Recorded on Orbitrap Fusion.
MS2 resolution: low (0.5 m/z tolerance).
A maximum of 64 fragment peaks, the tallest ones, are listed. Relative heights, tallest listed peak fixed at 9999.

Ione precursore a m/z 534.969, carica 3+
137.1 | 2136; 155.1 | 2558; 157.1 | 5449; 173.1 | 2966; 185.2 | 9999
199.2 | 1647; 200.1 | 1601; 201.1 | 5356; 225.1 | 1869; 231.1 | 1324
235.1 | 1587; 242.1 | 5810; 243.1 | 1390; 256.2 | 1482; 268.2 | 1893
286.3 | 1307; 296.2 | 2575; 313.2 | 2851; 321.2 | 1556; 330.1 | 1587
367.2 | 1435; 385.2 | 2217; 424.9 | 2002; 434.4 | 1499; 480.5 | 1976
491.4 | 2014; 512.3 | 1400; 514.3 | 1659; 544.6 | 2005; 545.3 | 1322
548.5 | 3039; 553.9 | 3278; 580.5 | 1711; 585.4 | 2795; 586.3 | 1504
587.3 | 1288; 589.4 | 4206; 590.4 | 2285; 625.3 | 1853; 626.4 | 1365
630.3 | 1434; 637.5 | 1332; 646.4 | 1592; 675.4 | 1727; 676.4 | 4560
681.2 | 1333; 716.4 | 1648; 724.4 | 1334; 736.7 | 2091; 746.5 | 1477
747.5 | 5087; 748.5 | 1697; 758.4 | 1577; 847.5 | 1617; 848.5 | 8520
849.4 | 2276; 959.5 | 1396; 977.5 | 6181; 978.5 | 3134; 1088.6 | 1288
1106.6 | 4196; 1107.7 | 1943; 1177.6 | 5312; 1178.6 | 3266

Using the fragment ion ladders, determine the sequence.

The precursor sits at m/z 534.969 with charge 3+, so the neutral mass is 1601.885 Da.

The y-ion series, read from the C-terminus, with a start of 19.018 (water plus a proton):
y 185.2: +166.2 = a gap, not read here
y 321.2: +136.0 = a gap, not read here
y 434.4: +113.2 = L/I
y 548.5: +114.1 = N
y 676.4: +127.9 = K/Q
y 747.5: +71.1 = A
y 848.5: +101.0 = T
y 977.5: +129.0 = E
y 1106.6: +129.1 = E
y 1177.6: +71.0 = A
Subtracting the last y ion from MH+: 425.3 = a gap, not read here

b ladder as read from the N-terminus, with a proton (1.007) as the base:
b2 242.1: +241.1 = a gap (could be K/Q + L/I, in either order)
b3 313.2: +71.1 = A

Between the cleavages of b 313.2 and y 1177.6, by the precursor mass: 113.1 = L/I

The steps fix (241.1 Da)ALAEETA(K/Q)NL(136.0 Da)(166.2 Da), where a mass stands for residues that they leave open. I and L are not distinguished.

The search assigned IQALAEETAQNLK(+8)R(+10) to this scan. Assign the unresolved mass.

241.1 = IQ (calculated 241.143)
136.0 = K(+8) (calculated 136.109)
166.2 = R(+10) (calculated 166.109)
Whole peptide: calculated 1601.886 Da, measured 1601.885.

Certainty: very high
Matched peaks:
mz,ion
157.1,b3++
185.2,y1
225.1,b2-NH3
242.1,b2
296.2,b3-NH3
313.2,b3
321.2,y2
424.9,y7++
434.4,y3
548.5,y4
553.9,y9++
580.5,y10-H2O++
585.4,b11++
589.4,y10++
676.4,y5
747.5,y6
748.5,y6 M+1
848.5,y7
849.4,y7 M+1
977.5,y8
978.5,y8 M+1
1088.6,y9-H2O
1106.6,y9
1107.7,y9 M+1
1177.6,y10
1178.6,y10 M+1